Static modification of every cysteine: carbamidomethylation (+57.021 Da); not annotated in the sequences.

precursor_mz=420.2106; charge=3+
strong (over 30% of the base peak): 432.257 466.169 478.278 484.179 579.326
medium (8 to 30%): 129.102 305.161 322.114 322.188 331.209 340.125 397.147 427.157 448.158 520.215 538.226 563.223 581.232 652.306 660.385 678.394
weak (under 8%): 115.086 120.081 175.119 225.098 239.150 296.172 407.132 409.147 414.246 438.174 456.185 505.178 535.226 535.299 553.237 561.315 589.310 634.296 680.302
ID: SDHSGPVTGVRF (confident)
Formula: C54H83N17O18 | Calculated mass: 1257.6102 Da | Intensity explained: 76% | Bond coverage: 7 of 11 | From protein: Pre-mRNA-processing factor 19 (prp-19, Q10051) | Location: 460-471 | Precursor neutral mass: 1257.610 Da | Order taken from the database: S1-H3, G9-V10, R11-F12
Interpreted peaks:
Imm-F	120.081
internal HS	225.098
y2-NH3	305.161
b3-H2O	322.114
y2	322.188
b3	340.125
internal DHSG	397.147
b4-H2O	409.147
internal TGVR	414.246
b4	427.157
a5	456.185
b5-H2O	466.169
y4	478.278
b5	484.179
a6	553.237
y5-H2O	561.315
b6-H2O	563.223
y5	579.326
b6	581.232
a7	652.306
y6-H2O	660.385
y6	678.394
b7	680.302

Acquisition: Sample: Caenorhabditis elegans. Experimental condition: strain: syp-4::ha(ie29); gfp::cosa-1(meIs8); genotype: HA-tagged SYP-4, GFP-tagged COSA-1; material: meiotic nuclei from germline; time: young adult (48 hours after L1); medium: peptone-enriched nematode growth medium with E. coli OP50; treatment: bait: anti-HA antibody (SYP-4::HA); extract: anti-HA immunoprecipitation, in-gel digestion. Proteins were proteolysed with chymotrypsin.